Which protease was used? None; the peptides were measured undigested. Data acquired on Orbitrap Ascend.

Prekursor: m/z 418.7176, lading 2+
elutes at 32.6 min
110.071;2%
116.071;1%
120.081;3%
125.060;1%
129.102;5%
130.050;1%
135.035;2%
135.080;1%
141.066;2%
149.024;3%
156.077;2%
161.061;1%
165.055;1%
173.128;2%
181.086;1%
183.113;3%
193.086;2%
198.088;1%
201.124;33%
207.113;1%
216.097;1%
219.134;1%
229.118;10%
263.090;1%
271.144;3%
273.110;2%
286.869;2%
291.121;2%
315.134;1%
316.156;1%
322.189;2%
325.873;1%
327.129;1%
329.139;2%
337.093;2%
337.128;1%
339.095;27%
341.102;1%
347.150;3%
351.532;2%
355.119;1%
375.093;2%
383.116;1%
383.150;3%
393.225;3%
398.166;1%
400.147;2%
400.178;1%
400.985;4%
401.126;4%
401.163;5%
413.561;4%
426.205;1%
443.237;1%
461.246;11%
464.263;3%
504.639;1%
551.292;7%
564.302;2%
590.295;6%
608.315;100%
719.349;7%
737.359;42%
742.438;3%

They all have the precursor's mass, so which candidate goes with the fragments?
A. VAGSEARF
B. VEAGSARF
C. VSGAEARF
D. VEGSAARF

Candidate D. b and y ions matched: 3 for A, 5 for B, 3 for C and 7 for D.

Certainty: 99%
Interpreted peaks: 322.189 -> y_2 | 393.225 -> y_3 | 464.263 -> y_4 | 551.292 -> y_5 | 608.315 -> y_6 | 737.359 -> y_7 | 229.118 -> b_2 | 719.349 -> y_7-H2O | 201.124 -> a_2 | 198.088 -> internal GSA-H2O | 216.097 -> internal GSA | 120.081 -> imm. F